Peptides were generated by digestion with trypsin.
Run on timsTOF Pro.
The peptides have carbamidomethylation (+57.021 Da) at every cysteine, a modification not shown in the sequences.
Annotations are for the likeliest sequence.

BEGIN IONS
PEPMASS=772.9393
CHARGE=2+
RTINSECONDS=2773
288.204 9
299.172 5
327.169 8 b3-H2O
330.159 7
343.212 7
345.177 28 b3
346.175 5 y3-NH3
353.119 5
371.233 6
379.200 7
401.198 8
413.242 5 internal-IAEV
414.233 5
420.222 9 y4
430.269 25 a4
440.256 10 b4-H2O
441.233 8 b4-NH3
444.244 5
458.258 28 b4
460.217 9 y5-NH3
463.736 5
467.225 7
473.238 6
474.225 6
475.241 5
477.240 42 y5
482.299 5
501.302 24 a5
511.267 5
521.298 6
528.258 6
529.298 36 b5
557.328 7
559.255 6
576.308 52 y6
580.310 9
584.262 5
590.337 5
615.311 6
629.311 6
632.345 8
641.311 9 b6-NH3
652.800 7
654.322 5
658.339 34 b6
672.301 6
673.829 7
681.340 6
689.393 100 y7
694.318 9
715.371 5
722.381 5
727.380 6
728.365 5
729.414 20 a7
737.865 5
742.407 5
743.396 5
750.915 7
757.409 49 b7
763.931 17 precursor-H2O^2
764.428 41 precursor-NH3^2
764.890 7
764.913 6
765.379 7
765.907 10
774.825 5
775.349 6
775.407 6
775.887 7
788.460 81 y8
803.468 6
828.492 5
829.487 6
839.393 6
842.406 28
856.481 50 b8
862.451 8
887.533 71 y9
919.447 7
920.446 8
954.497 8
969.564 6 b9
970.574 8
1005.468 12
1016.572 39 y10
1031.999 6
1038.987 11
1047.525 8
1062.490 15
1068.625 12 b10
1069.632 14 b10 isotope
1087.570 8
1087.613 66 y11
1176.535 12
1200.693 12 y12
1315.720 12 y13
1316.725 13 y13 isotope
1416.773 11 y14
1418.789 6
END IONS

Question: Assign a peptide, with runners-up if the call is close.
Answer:
#1 KTDIAEVVLVGGSTR, confident, 99%